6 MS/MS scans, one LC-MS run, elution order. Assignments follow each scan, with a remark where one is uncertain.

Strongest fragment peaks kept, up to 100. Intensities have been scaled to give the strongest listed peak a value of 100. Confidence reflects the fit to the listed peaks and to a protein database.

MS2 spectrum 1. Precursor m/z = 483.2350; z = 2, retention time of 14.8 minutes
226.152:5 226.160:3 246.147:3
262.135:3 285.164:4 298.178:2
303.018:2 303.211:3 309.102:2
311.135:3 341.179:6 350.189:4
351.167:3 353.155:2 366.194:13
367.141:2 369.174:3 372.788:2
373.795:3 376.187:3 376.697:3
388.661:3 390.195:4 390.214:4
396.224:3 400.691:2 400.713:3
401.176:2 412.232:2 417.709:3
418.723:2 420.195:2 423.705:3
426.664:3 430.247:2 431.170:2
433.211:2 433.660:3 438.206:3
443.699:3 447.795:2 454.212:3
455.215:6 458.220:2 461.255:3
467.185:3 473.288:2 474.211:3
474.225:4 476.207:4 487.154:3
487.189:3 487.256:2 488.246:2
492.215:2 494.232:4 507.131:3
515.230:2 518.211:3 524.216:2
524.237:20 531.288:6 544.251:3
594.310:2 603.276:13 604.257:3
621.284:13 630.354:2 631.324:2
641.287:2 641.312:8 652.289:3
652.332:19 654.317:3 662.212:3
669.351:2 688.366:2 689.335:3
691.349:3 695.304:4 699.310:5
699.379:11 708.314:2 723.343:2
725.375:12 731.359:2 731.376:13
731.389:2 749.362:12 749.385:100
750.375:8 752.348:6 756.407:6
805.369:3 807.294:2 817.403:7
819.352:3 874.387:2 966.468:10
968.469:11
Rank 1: TDPKDFDK (95%)
Calculated monoisotopic mass: 964.4502 Da; Explained intensity: 37%; Bond coverage: 4 of 7; Precursor neutral mass: 964.455 Da
Ions assigned: {"y6-H2O^2+": 366.194, "b7-H2O^2+": 401.176, "y7-H2O^2+": 423.705, "precursor-H2O^2+": 474.225, "y4": 524.237, "internal PKDFD": 603.276, "y5": 652.332, "y6-H2O": 731.376, "y6": 749.385, "b7": 819.352}

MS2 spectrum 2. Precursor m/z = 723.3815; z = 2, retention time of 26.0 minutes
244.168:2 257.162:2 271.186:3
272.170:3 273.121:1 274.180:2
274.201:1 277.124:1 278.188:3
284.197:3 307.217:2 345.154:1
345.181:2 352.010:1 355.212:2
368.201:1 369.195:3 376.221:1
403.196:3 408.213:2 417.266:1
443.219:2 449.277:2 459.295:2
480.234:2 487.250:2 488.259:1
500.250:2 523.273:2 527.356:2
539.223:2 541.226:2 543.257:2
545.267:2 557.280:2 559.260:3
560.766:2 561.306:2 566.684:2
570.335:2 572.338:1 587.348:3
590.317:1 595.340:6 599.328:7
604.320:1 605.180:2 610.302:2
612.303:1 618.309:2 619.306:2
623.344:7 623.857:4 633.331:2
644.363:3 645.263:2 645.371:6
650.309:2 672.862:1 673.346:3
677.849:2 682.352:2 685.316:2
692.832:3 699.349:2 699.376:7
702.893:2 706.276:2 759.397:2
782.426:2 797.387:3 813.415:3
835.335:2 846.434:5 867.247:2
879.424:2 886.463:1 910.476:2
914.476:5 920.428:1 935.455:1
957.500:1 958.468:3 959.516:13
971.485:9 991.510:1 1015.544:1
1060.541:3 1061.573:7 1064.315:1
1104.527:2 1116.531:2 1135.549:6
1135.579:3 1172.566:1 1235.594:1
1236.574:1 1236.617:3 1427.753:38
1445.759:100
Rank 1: EAGKTLSDGIAEVR (90%)
Calculated monoisotopic mass: 1444.7522 Da; Explained intensity: 36%; Bond coverage: 7 of 13; Precursor neutral mass: 1444.748 Da
Ions assigned: {"y2-NH3": 257.162, "b5": 487.250, "y5-NH3": 570.335, "y5": 587.348, "y12^2+": 623.344, "y6": 644.363, "y7": 759.397, "y8": 846.434, "y9": 959.516, "b12": 1172.566, "precursor": 1445.759}

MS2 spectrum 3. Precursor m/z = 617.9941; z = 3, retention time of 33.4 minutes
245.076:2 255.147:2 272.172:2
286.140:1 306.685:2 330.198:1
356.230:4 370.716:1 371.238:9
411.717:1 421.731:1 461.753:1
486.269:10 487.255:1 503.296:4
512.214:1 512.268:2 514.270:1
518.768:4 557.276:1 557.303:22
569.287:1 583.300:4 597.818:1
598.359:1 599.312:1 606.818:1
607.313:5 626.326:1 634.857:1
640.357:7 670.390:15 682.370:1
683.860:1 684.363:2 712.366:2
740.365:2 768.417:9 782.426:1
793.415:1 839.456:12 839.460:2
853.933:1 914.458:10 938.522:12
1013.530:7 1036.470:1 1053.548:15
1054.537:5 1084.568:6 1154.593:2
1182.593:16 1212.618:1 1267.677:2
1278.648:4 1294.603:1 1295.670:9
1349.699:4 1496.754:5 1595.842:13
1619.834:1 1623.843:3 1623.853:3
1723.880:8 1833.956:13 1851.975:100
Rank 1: KQVFHQAVDELADVPR (99%)
Calculated monoisotopic mass: 1850.9639 Da; Explained intensity: 80%; Bond coverage: 13 of 15; Precursor neutral mass: 1850.960 Da
Ions assigned: {"internal DE": 245.076, "y2-NH3": 255.147, "y2": 272.172, "internal AVD": 286.140, "b3": 356.230, "y3": 371.238, "b7-NH3^2+": 411.717, "y4": 486.269, "b4": 503.296, "b9-NH3^2+": 518.768, "y5": 557.303, "y11-H2O^2+": 597.818, "y11^2+": 606.818, "b5": 640.357, "y6": 670.390, "b12^2+": 683.860, "y13-NH3^2+": 740.365, "b6": 768.417, "b7": 839.456, "y15-NH3^2+": 853.933, "y8": 914.458, "b8": 938.522, "y9": 1013.530, "b9": 1053.548, "y10": 1084.568, "a10": 1154.593, "b10": 1182.593, "y11": 1212.618, "a11": 1267.677, "b11-NH3": 1278.648, "b11": 1295.670, "y12": 1349.699, "y13": 1496.754, "y15": 1723.880, "precursor": 1851.975}

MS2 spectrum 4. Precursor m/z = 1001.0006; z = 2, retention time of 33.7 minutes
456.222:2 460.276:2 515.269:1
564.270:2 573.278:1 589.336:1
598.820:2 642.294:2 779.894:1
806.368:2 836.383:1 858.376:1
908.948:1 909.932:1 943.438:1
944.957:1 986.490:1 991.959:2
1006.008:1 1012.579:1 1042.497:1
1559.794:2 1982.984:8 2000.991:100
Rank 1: IANGSFESHVELEQELAK (90%)
Calculated monoisotopic mass: 1999.9851 Da; Explained intensity: 79%; Bond coverage: 6 of 17; Precursor neutral mass: 1999.987 Da
Ions assigned: {"y4": 460.276, "b6-NH3": 573.278, "y13^2+": 779.894, "b8": 806.368, "y16^2+": 908.948, "b9": 943.438, "b10": 1042.497, "precursor": 2000.991}

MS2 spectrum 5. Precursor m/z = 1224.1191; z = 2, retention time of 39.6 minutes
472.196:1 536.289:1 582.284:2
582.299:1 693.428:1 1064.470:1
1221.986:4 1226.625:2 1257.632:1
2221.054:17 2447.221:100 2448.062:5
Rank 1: ILPGQLADGYYVEPTVFEGHNK (60%); or none of these (40%)
Precursor neutral mass: 2446.224 Da
Ions assigned: {"b7": 693.428, "y20": 2221.054, "precursor": 2447.221}

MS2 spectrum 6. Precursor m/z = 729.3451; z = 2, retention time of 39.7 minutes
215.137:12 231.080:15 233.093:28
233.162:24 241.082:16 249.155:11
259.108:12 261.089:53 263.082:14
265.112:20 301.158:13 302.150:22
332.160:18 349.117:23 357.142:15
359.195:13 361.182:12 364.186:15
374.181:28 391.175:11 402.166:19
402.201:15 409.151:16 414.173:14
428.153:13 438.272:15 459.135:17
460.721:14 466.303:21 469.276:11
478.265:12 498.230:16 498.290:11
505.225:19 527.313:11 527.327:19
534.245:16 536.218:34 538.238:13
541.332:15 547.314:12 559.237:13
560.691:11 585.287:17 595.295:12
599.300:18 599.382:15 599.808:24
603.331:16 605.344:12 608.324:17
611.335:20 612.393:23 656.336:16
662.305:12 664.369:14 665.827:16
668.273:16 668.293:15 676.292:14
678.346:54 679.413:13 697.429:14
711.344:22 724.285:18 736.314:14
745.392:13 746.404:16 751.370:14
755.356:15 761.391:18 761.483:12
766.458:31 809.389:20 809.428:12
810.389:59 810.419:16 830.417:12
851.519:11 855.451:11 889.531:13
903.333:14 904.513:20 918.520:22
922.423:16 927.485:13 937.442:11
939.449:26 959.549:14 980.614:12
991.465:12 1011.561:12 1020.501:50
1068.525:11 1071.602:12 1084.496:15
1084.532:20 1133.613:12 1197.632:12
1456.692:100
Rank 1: MEIFQMSM(ox)LSPK (90%)
Calculated monoisotopic mass: 1456.6764 Da; Explained intensity: 13%; Bond coverage: 4 of 11; Precursor neutral mass: 1456.676 Da
Ions assigned: {"a2": 233.093, "b2": 261.089, "y8-NH3^2+": 460.721, "y5-CH4SO": 527.313, "y9-NH3^2+": 534.245, "y10^2+": 599.300, "y6": 678.346, "y7-CH4SO": 745.392, "y7": 809.389, "y8": 937.442}

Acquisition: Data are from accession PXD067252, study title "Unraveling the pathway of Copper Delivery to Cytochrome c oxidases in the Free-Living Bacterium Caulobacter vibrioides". The material is from Caulobacter vibrioides NA1000. The sample: strain: NA1000; material: whole cells. Proteins were proteolysed with trypsin. The instrument was timsTOF Pro.